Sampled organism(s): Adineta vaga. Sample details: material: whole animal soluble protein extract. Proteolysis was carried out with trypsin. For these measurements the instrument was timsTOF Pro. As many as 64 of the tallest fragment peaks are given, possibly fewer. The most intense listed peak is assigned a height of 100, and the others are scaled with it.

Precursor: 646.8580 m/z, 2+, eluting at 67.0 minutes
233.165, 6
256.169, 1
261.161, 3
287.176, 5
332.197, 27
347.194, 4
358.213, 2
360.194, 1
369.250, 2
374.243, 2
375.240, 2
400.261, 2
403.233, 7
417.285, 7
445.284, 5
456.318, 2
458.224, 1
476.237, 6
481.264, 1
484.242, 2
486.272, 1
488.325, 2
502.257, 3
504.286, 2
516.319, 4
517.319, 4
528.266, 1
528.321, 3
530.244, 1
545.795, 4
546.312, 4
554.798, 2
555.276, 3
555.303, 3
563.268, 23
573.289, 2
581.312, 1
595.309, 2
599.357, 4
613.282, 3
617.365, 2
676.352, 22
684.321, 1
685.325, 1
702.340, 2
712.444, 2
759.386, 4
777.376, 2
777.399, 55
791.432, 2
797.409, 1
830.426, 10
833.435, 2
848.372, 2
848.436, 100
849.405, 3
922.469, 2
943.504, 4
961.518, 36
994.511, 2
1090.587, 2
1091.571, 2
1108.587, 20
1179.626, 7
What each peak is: y3+ +AEK (347.194); y4+ +E (476.237); y5+ +S (563.268); y6+ +L (676.352); y7+ +T (777.399); y8+ +A (848.436); y9+ +L (961.518); y9++ (481.264); y10+ +F (1108.587); y10++ (554.798); y11+ +A (1179.626); b3+ +LAF (332.197); b4+ +L (445.284); b5+ +A (516.319); b6+ +T (617.365); y4-H2O+ (458.224); y7-H2O+ (759.386); y8-H2O+ (830.426); y9-H2O+ (943.504); y10-H2O+ (1090.587); y10-NH3+ (1091.571); y10-H2O++ (545.795); y11-H2O++ (581.312); b6-H2O+ (599.357); b7-H2O+ (712.444); a4+ (417.285); a5+ (488.325); internal FL-CO (233.165); internal FL (261.161); internal AFLA (403.233)
First choice: LAFLATLSEAEK - 99%
Molecular formula: C59H97N13O19
Mass error: -0.7 ppm
Bond coverage: 9 of 11
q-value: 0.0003
Stretches of unproven order: A10-K12